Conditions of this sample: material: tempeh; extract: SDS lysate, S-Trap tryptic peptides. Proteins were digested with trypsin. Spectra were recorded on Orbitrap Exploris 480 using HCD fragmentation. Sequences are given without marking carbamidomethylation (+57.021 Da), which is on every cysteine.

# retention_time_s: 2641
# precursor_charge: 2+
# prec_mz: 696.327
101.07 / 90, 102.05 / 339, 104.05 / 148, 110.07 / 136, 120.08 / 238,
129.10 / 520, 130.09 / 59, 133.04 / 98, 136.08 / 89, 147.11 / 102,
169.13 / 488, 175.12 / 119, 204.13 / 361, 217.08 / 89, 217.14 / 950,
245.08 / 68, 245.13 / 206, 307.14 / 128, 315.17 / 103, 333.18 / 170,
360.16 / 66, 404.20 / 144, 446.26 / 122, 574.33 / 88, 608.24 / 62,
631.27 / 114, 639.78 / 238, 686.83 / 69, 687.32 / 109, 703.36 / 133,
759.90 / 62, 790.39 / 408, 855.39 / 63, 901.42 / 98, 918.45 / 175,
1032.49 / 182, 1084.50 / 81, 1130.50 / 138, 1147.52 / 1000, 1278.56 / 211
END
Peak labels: 1147.52 y10; 217.14 a2; 129.10 y1-H2O; 790.39 y7; 204.13 y2; 102.05 immonium E; 639.78 y11²⁺; 1278.56 y11; 245.13 b2; 1032.49 y9; 918.45 y8; 333.18 y3; 104.05 immonium M; 1130.50 y10-NH3; 703.36 y6; 446.26 y4; 631.27 y11-NH3²⁺; 687.32 precursor-H2O²⁺; 315.17 y3-H2O; 147.11 y1; 901.42 y8-NH3; 101.07 immonium Q; 217.08 internal SE; 360.16 b3; 130.09 y1-NH3
Candidate peptides: {"IMDNQSEQLEGK": 0.99}
Modified residues: none
Molecular formula: C56H94N16O23S
Calculated monoisotopic mass: 1390.6398 Da
Matched intensity: 76%
Backbone bonds with an ion: 10 of 11
Observed mass: 1390.639 Da